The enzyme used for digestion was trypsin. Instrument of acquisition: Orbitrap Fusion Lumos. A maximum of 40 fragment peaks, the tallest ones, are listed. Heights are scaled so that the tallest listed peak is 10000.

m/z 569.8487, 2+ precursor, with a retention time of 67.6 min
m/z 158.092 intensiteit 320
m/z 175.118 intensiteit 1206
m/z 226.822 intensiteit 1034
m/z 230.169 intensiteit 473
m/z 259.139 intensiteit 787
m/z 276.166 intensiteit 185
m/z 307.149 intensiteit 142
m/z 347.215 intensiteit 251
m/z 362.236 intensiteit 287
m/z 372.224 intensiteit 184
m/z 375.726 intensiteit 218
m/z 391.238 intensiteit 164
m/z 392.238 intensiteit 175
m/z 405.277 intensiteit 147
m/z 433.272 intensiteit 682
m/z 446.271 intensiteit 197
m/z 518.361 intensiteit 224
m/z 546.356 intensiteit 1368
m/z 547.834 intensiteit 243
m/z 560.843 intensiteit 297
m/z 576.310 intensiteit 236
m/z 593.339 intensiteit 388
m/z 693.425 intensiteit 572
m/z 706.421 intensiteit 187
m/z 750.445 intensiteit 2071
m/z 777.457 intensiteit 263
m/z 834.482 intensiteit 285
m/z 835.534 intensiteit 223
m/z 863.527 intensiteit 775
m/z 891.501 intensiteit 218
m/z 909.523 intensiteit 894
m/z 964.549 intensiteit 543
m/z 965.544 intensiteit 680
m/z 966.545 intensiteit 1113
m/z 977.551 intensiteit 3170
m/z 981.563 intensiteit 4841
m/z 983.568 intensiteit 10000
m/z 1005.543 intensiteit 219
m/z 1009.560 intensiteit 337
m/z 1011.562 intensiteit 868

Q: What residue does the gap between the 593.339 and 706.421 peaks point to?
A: The observed gap, 113.082, agrees with the residue mass of leucine or isoleucine (L/I), 113.084.

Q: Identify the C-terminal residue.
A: Arginine, symbol R.

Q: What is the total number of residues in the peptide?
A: A total of 8 residues.

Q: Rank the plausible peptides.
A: [TMTpro]-GAIFGLTR (confidence 99%)

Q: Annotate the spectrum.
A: 158.092 y_1-NH3, 175.118 y_1, 259.139 y_2-NH3, 276.166 y_2, 362.236 b_1, 372.224 y_3-NH3, 405.277 a_2, 433.272 b_2, 446.271 y_4, 518.361 a_3, 546.356 b_3, 560.843 p-H2O(2+), 576.310 y_5-NH3, 593.339 y_5, 693.425 b_4, 706.421 y_6, 750.445 b_5, 777.457 y_7, 835.534 a_6, 863.527 b_6

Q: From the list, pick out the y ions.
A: y1, y2, y4, y5, y6 and y7.

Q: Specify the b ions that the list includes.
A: b1, b2, b3, b4, b5 and b6.

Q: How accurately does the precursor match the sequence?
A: By calculation the m/z is 569.8488, which means an error of -0.2 ppm.